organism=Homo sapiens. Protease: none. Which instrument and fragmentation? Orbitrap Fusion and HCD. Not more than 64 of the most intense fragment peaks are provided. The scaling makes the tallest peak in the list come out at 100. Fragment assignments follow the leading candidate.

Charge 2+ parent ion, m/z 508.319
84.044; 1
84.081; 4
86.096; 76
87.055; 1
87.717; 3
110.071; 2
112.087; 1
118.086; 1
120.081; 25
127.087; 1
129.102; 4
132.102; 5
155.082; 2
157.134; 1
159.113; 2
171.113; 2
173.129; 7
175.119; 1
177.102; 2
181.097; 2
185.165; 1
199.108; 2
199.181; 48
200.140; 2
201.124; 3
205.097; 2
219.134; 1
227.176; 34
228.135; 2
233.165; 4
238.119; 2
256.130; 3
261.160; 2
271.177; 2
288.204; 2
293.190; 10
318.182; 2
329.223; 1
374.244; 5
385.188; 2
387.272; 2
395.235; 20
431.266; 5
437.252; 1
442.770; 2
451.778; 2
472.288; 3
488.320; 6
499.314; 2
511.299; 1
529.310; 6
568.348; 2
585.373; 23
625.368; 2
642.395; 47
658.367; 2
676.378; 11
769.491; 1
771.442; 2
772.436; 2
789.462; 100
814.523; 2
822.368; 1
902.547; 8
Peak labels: 132.102 is y1 +L, 288.204 is y2 +R, 387.272 is y3 +V, 488.320 is y4 +T, 585.373 is y5 +P, 293.190 is y5^2+, 642.395 is y6 +G, 789.462 is y7 +F, 395.235 is y7^2+, 902.547 is y8 +L, 451.778 is y8^2+, 227.176 is b2 +LL, 374.244 is b3 +F, 431.266 is b4 +G, 442.770 is b8^2+, 271.177 is y2-NH3, 568.348 is y5-NH3, 625.368 is y6-NH3, 772.436 is y7-NH3, 199.181 is a2, 499.314 is parent-H2O^2+, 127.087 is int. GP-CO, 155.082 is int. GP, 171.113 is int. PT-CO, 173.129 is int. TV-CO, 177.102 is int. FG-CO, 181.097 is int. PT-H2O, 199.108 is int. PT, 201.124 is int. TV, 205.097 is int. FG, 233.165 is int. LF-CO, 238.119 is int. GPT-H2O, 256.130 is int. GPT, 261.160 is int. LF, 318.182 is int. LFG, 86.096 is immonium L/I, 112.087 is immonium R-NH3, 120.081 is immonium F
Peptide call: LLFGPTVRL
Estimated probability: 0.99
Mods: none
Elemental formula: C49H82N12O11
Calculated mass: 1014.6226 Da
Order taken from the database: none